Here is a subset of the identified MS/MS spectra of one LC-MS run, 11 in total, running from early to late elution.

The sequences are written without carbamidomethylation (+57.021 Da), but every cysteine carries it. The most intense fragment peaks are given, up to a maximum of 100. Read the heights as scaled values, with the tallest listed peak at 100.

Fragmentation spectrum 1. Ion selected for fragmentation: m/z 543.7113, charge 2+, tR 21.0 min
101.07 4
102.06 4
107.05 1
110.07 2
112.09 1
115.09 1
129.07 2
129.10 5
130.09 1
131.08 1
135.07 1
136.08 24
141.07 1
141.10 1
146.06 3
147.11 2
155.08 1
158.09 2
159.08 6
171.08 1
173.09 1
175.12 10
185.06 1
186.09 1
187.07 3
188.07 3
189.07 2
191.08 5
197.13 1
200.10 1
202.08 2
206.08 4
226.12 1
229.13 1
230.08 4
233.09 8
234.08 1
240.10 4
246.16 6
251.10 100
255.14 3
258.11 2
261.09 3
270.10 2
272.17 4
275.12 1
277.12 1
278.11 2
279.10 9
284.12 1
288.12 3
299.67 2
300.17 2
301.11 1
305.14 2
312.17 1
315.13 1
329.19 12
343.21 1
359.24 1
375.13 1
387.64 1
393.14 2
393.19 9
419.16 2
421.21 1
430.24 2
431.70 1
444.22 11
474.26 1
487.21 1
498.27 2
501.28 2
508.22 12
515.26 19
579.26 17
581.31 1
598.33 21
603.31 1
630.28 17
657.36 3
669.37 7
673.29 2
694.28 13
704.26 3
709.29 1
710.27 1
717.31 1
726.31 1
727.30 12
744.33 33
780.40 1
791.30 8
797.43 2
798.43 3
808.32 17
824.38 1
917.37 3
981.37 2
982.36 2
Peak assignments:
  112.09 immonium R-NH3
  136.08 immonium Y
  158.09 y1-NH3
  159.08 int. DA-CO
  175.12 y1
  187.07 int. DA
  202.08 int. ND-CO
  229.13 y2-NH3
  230.08 int. ND
  246.16 y2
  251.10 a2
  261.09 b2-H2O
  278.11 int. YN
  279.10 b2
  301.11 int. NDA
  329.19 y3-CH4SO
  375.13 b3-H2O
  393.14 b3
  393.19 y3
  444.22 y4-CH4SO
  508.22 y4
  515.26 y5-CH4SO
  579.26 y5
  630.28 y6-CH4SO
  694.28 y6
  744.33 y7-CH4SO
  791.30 y7-NH3
  808.32 y7
Best match: DYNDADM(ox)AR, probability 99%
Error: -0.3 ppm; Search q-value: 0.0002; Order not fixed by the main ion series: D1-Y2

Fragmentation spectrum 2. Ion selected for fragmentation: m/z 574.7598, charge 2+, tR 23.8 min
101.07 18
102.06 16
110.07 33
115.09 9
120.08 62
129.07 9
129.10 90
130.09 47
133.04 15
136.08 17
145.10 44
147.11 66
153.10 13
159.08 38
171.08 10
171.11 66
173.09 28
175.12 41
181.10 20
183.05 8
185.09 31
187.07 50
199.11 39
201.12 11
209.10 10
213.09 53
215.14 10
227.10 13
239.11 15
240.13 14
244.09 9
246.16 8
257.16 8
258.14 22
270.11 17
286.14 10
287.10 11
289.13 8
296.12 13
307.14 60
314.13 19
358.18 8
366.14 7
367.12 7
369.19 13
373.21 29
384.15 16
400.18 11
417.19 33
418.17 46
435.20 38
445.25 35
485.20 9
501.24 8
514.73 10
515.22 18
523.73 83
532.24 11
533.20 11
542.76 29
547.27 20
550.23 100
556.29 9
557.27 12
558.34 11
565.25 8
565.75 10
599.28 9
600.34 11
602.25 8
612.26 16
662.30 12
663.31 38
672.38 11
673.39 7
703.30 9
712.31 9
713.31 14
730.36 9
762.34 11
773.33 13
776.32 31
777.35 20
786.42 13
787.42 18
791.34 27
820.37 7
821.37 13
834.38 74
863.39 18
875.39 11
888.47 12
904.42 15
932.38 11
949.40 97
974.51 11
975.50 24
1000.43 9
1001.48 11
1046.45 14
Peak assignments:
  102.06 immonium E
  129.10 y1-H2O
  130.09 y1-NH3
  147.11 y1
  181.10 b2-CH4SO
  258.14 y2-H2O
  358.18 b3
  373.21 y3
  501.24 y9++
  542.76 parent-CH4SO++
  547.27 y5
  565.75 parent-H2O++
  602.25 b5
  662.30 y6
  712.31 b7-CH4SO
  773.33 y7-H2O
  776.32 b7
  791.34 y7
  904.42 y8
  1001.48 y9
Best match: M(ox)PIEDSSPEK, probability 90%
Error: -1.4 ppm; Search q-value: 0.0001; Order not fixed by the main ion series: P8-E9
Probable co-eluting peptide: TPDGNLDQCK, charge 2, m/z 574.26; its peaks: b2 199.11, y2 307.14, b3 314.13, y3 435.20, b5 485.20, y4 550.23, y5 663.31, b7 713.31, y6 777.35, y7 834.38, y8 949.40, y9 1046.45

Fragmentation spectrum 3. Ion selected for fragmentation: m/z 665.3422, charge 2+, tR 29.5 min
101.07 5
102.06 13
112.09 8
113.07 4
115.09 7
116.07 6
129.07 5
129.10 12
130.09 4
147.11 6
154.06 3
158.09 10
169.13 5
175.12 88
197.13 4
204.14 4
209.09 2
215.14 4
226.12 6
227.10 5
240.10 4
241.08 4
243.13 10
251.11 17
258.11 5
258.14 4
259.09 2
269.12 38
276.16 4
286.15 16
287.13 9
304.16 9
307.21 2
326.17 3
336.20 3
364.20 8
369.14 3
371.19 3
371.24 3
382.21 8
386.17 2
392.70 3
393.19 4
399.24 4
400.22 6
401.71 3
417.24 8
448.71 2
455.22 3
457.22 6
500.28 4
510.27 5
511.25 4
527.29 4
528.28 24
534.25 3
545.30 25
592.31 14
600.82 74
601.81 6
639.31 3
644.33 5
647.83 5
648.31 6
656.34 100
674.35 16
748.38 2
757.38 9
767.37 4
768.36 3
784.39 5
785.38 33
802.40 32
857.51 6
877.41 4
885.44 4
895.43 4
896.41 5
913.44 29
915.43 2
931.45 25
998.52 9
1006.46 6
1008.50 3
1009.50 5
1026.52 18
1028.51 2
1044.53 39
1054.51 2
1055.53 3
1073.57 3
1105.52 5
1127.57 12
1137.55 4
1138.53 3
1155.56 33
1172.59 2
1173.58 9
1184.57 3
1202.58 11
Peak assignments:
  101.07 immonium Q
  102.06 a1
  112.09 immonium R-NH3
  158.09 y1-NH3
  175.12 y1
  215.14 int. LE-CO
  240.10 int. EQ-H2O
  243.13 int. LE
  258.11 int. EQ
  269.12 b2-NH3
  286.15 b2
  287.13 y2-NH3
  304.16 y2
  371.19 int. LEQ
  371.24 a3
  382.21 b3-NH3
  386.17 int. QEQ
  392.70 y6-H2O++
  393.19 b6++
  399.24 b3
  400.22 y3-NH3
  401.71 y6++
  417.24 y3
  448.71 b7-NH3++
  457.22 b7++
  500.28 a4
  510.27 b4-H2O
  511.25 b4-NH3
  527.29 y4-H2O
  528.28 b4
  545.30 y4
  592.31 y9-NH3++
  600.82 y9++
  639.31 b5-NH3
  656.34 b5
  674.35 y5
  757.38 a6
  767.37 b6-H2O
  784.39 y6-H2O
  785.38 b6
  802.40 y6
  885.44 a7
  895.43 b7-H2O
  896.41 b7-NH3
  913.44 b7
  931.45 y7
  998.52 a8
  1008.50 b8-H2O
  1009.50 b8-NH3
  1026.52 b8
  1044.53 y8
  1127.57 a9
  1137.55 b9-H2O
  1138.53 b9-NH3
  1155.56 b9
Best match: ERLEQEQLER, probability 99%
Error: +1.1 ppm; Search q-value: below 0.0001; Order not fixed by the main ion series: none
Probable co-eluting peptide: KPVEELTEEEK, charge 2, m/z 665.84; its peaks: y1 147.11, y2 276.16, y7 877.41, y8 1006.46, b9 1055.53, y9 1105.52, b10 1184.57, y10 1202.58

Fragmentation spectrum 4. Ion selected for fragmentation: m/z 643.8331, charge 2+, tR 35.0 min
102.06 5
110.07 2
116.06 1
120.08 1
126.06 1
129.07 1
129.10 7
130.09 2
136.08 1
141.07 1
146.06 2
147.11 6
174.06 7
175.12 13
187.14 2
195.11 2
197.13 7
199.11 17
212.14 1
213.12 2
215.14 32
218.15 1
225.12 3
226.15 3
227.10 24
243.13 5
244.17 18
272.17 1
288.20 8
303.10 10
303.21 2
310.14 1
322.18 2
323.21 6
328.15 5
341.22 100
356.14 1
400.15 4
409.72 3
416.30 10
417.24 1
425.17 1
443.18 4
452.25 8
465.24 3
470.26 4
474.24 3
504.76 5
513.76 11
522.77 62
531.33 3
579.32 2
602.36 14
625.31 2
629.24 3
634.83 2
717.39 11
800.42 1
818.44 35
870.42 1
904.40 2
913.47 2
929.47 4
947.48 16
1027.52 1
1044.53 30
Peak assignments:
  102.06 a1
  175.12 y1
  199.11 int. PE-CO
  215.14 a2
  225.12 b2-H2O
  227.10 int. PE
  243.13 b2
  303.21 y2
  310.14 int. PET-H2O
  322.18 b3-H2O
  328.15 int. PET
  409.72 y7++
  416.30 y3
  443.18 int. PETD
  465.24 y8-H2O++
  474.24 y8++
  513.76 y9-H2O++
  522.77 y9++
  531.33 y4
  579.32 y10++
  602.36 y5
  629.24 int. PETDAD
  634.83 parent-H2O++
  717.39 y6
  800.42 y7-H2O
  818.44 y7
  929.47 y8-H2O
  947.48 y8
  1044.53 y9
Best match: ELPETDADLKR, probability 99%
Error: +0.2 ppm; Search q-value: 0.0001; Order not fixed by the main ion series: none

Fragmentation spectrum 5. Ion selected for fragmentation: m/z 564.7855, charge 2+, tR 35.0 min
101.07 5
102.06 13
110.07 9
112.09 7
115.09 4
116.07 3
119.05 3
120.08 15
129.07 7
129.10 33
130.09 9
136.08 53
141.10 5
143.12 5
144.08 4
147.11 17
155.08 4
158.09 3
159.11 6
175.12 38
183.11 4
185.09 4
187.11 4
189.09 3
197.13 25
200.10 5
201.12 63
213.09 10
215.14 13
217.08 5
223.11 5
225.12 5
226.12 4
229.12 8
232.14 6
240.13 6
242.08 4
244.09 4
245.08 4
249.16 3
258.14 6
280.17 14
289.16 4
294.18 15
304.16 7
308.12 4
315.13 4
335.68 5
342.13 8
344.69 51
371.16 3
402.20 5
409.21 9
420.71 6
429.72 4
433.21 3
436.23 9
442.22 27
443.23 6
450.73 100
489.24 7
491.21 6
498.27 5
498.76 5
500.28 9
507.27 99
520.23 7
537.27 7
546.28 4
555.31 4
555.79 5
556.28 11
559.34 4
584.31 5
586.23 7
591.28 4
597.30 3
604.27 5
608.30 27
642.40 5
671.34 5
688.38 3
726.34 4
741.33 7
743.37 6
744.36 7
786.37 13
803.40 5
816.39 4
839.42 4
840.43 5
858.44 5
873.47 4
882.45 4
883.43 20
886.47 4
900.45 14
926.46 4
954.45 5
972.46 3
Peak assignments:
  102.06 immonium E
  112.09 immonium R-NH3
  158.09 y1-NH3
  175.12 y1
  185.09 int. PD-CO
  201.12 a2
  213.09 int. PD
  217.08 int. DE-CO
  229.12 b2
  245.08 int. DE
  280.17 y4++
  304.16 y2
  335.68 y5-H2O++
  342.13 int. PDE
  344.69 y5++
  402.20 y6++
  442.22 y7-NH3++
  443.23 y3-NH3
  450.73 y7++
  498.27 y8-H2O++
  498.76 y8-NH3++
  507.27 y8++
  556.28 parent-NH3++
  597.30 int. PDEVR
  671.34 y5-NH3
  688.38 y5
  726.34 int. PDEVRE
  786.37 y6-NH3
  803.40 y6
  882.45 y7-H2O
  883.43 y7-NH3
  900.45 y7
  926.46 a8
  954.45 b8
Best match: DLPDEVRER, probability 99%
Error: -0.6 ppm; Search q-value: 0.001; Order not fixed by the main ion series: V6-R7

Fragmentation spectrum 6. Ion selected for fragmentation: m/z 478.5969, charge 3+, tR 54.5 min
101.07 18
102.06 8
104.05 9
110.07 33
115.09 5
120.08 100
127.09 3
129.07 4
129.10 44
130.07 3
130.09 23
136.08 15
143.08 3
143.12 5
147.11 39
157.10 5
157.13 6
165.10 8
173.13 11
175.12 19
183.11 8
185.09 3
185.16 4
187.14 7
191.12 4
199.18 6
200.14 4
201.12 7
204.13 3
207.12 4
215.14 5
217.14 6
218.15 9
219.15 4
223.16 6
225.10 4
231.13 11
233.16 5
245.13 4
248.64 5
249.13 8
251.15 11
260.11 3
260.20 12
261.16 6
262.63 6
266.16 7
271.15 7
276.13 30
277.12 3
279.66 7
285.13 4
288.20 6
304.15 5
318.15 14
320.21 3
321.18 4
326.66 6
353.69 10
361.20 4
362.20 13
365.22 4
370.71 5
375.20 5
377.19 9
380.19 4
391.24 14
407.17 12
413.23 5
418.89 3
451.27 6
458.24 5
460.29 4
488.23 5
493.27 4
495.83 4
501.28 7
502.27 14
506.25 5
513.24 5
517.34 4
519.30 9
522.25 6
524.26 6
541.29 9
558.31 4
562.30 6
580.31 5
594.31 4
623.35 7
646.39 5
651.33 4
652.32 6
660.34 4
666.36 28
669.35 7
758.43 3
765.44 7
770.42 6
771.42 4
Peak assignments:
  101.07 immonium Q
  104.05 immonium M
  110.07 immonium H
  120.08 immonium F
  129.10 y1-H2O
  130.09 y1-NH3
  147.11 y1
  207.12 b3++
  249.13 b2-NH3
  260.11 int. QM
  260.20 y2
  262.63 b4-NH3++
  266.16 b2
  271.15 b4++
  276.13 int. FQ
  285.13 int. HF
  326.66 b5-NH3++
  375.20 int. QVF
  391.24 y3
  407.17 int. FQM
  413.23 b3
  458.24 b7++
  501.28 y4-H2O
  502.27 y4-NH3
  519.30 y4
  524.26 b4-NH3
  541.29 b4
  651.33 b5-H2O
  652.32 b5-NH3
  666.36 y5
  669.35 b5
  765.44 y6
Best match: KHFQQVFQMLK, probability 99%
Error: +2.7 ppm; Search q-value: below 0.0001; Order not fixed by the main ion series: K1-H2

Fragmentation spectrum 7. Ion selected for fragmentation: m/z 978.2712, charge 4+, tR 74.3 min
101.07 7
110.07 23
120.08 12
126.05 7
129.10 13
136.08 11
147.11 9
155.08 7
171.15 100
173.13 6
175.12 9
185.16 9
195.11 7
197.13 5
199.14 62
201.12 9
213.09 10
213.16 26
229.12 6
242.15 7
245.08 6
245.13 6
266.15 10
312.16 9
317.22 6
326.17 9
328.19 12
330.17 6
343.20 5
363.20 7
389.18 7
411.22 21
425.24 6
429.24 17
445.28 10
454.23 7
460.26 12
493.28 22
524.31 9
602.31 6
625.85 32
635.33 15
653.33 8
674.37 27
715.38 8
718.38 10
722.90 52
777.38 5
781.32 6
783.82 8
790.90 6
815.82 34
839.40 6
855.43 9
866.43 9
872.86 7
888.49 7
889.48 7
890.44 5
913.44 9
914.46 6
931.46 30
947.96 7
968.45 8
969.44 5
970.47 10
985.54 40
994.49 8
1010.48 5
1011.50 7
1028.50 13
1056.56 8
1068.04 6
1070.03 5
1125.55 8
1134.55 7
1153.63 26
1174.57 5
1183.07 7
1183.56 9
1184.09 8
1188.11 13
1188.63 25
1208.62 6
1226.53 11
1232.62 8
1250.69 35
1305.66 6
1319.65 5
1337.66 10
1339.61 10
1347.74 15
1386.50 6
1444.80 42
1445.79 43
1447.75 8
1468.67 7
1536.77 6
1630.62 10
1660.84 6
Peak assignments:
  101.07 immonium Q
  110.07 immonium H
  129.10 y1-H2O
  147.11 y1
  155.08 int. PG
  171.15 a2
  173.13 int. LS-CO
  195.11 int. PP
  199.14 b2
  201.12 int. LS
  213.09 int. DP
  229.12 int. VE
  242.15 int. IQ
  266.15 int. PPA
  312.16 int. VET-H2O
  317.22 y3
  328.19 b3
  330.17 int. VET
  343.20 int. TIQ
  363.20 int. PPPA
  411.22 b4-H2O
  429.24 b4
  445.28 y5
  460.26 int. PPPPA
  493.28 y10++
  524.31 b5-H2O
  602.31 int. PPAAQH
  625.85 y13++
  674.37 y14++
  718.38 y7
  722.90 y15++
  888.49 y9
  985.54 y10
  1153.63 y12
  1188.11 y24++
  1250.69 y13
  1305.66 y26-NH3++
  1347.74 y14
  1444.80 y15
  1445.79 y15 iso1
Best match: VVETIQAQLLSTHDPPAAQHLSEPPPPAPGLSWGAGLK, probability 90%
Error: +3.4 ppm; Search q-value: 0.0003; Order not fixed by the main ion series: I5-D14, P15-E23, P27-A28, G30-L31, S32-W33, G34-A35, G36-L37

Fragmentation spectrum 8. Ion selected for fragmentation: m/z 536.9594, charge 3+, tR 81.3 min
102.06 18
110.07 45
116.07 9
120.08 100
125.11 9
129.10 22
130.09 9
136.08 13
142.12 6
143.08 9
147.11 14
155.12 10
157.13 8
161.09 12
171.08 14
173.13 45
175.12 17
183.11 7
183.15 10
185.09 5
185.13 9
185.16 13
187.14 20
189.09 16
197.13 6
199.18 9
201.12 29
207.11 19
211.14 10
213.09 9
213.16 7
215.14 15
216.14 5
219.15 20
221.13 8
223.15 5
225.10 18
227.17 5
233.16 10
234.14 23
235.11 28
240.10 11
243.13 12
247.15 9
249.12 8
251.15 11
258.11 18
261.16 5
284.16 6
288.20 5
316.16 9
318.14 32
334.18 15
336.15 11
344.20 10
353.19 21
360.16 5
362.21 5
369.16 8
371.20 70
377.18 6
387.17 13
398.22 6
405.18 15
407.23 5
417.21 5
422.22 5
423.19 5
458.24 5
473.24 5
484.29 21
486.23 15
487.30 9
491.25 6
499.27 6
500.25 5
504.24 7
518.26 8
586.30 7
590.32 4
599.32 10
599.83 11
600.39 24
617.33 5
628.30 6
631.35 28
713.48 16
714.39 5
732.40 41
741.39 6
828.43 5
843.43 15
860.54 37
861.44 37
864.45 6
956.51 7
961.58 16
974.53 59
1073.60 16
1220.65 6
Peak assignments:
  102.06 immonium E
  110.07 immonium H
  120.08 immonium F
  129.10 y1-H2O
  130.09 y1-NH3
  147.11 y1
  161.09 int. ST-CO
  171.08 int. ST-H2O
  173.13 a2
  183.11 b2-H2O
  185.16 int. VL-CO
  189.09 int. ST
  201.12 b2
  207.11 int. SF-CO
  213.16 int. VL
  216.14 y2-H2O
  219.15 int. FV-CO
  221.13 int. TF-CO
  223.15 int. IH-CO
  225.10 int. HS
  233.16 int. FI-CO
  234.14 y2
  235.11 int. SF
  243.13 int. LE
  247.15 int. FV
  249.12 int. TF
  251.15 int. IH
  261.16 int. FI
  284.16 b3-H2O
  316.16 int. SFV-H2O
  318.14 int. TSF-H2O
  334.18 int. SFV
  336.15 int. TSF
  353.19 y3-H2O
  371.20 y3
  398.22 int. FIH
  422.22 y7-H2O++
  423.19 int. STSF
  484.29 y4
  491.25 int. LETF
  499.27 y13+++
  518.26 b5-H2O
  617.33 b6-H2O
  631.35 y5
  714.39 y6-H2O
  732.40 y6
  843.43 y7-H2O
  861.44 y7
  956.51 y8-H2O
  974.53 y8
  1073.60 y9
Best match: LSTSFVLETFIHSK, probability 99%
Error: +0.3 ppm; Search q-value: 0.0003; Order not fixed by the main ion series: T3-F5
Probable co-eluting peptide: ITFLLQAIR, charge 2, m/z 537.84; its peaks: y1 175.12, b2 215.14, y2 288.20, b3 362.21, y4 487.30, y7 860.54, y8 961.58

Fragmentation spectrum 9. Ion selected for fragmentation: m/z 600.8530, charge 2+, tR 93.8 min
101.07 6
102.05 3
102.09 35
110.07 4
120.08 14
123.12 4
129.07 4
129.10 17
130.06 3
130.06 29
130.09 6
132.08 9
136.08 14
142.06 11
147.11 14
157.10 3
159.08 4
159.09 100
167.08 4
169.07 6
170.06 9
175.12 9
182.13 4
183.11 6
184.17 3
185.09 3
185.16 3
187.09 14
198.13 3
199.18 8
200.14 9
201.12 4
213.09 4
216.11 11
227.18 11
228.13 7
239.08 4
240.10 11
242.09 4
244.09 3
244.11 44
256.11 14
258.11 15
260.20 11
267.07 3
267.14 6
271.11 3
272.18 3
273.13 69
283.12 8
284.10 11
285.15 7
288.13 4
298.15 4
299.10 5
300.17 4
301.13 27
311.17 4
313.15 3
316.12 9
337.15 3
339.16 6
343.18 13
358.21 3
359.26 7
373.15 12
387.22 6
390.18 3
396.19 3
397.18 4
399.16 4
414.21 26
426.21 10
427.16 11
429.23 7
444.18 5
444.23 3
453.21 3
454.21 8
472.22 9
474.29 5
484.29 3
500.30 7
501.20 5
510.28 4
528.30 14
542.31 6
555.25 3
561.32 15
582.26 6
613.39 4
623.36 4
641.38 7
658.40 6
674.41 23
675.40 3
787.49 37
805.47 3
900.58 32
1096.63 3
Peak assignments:
  129.10 y1-H2O
  130.09 y1-NH3
  147.11 y1
  159.09 immonium W
  260.20 y2
  273.13 a2
  283.12 b2-H2O
  284.10 b2-NH3
  301.13 b2
  359.26 y3
  397.18 b3-NH3
  414.21 b3
  429.23 int. LLSD
  474.29 y4
  561.32 y5
  674.41 y6
  787.49 y7
  900.58 y8
Best match: NWLLLSDVLK, probability 99%
Error: +0.0 ppm; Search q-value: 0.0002; Order not fixed by the main ion series: N1-W2

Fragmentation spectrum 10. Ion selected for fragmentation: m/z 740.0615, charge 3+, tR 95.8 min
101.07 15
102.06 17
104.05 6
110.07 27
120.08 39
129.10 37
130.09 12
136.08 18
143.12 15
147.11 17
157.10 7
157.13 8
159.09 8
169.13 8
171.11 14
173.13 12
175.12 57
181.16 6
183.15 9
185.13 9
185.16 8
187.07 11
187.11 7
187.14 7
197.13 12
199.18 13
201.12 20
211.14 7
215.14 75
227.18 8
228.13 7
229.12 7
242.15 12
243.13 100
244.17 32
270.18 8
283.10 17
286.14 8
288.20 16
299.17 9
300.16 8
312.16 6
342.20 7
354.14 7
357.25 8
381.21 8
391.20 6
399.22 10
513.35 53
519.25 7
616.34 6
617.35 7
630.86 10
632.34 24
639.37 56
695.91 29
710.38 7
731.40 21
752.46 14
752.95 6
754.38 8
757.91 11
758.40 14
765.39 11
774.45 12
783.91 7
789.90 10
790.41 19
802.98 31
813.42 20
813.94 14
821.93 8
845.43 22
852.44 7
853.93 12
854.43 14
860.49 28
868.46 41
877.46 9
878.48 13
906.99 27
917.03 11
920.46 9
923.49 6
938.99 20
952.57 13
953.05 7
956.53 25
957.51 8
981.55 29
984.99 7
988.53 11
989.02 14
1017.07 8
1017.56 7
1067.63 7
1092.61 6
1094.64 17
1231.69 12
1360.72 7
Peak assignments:
  101.07 immonium Q
  102.06 immonium E
  104.05 immonium M
  110.07 immonium H
  175.12 y1
  215.14 a2
  243.13 b2
  270.18 int. VGI
  286.14 int. EVG
  299.17 int. GIQ
  342.20 b3
  381.21 b4-H2O
  391.20 y3
  399.22 b4
  519.25 y4
  616.34 y10++
  632.34 y5
  731.40 y6
  754.38 y12++
  757.91 y13-CH4SO++
  758.40 y13-CH4SO++ iso1
  789.90 y13++
  790.41 y13++ iso1
  845.43 y14-NH3++
  853.93 y14++
  854.43 y14++ iso1
  868.46 y7
  906.99 y16-CH4SO++
  938.99 y16++
  956.53 y17-CH4SO++
  981.55 y8
  988.53 y17++
  1094.64 y9
  1231.69 y10
  1360.72 y11
Best match: LEVGIQAM(ox)EHLIHVLQTDR, probability 99%
Error: +2.3 ppm; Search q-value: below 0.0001; Order not fixed by the main ion series: L1-E2, T17-D18

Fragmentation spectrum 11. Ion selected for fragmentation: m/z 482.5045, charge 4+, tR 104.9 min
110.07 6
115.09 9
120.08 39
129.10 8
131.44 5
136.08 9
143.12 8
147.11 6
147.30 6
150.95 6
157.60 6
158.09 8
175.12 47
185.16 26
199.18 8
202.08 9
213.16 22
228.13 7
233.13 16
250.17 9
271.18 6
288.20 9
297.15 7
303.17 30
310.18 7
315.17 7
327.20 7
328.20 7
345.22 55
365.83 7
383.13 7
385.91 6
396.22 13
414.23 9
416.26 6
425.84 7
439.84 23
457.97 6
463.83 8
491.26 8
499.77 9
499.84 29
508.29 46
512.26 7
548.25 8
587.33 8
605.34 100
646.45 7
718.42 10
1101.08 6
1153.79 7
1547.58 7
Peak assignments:
  120.08 immonium F
  136.08 immonium Y
  158.09 y1-NH3
  175.12 y1
  271.18 y2-NH3
  288.20 y2
  303.17 y5++
  328.20 y3-NH3
  345.22 y3
  508.29 y4
  605.34 y5
Best match: KGTYFDAIITDPPYGIR, probability 90%
Error: +0.1 ppm; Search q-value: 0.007; Order not fixed by the main ion series: K1-P12

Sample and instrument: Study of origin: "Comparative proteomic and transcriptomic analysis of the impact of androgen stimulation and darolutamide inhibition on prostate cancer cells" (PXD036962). This one is from Homo sapiens. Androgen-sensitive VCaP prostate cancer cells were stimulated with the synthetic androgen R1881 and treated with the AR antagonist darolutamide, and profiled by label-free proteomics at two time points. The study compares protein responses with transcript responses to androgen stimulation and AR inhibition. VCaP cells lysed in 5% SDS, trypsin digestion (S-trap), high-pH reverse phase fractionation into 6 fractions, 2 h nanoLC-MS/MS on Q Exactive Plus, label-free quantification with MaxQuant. Recorded for this sample: strain: VCaP; material: prostate cancer cell line. Proteins were subjected to digestion with trypsin. The mass spectrometer used was Q Exactive Plus, with HCD as the fragmentation method.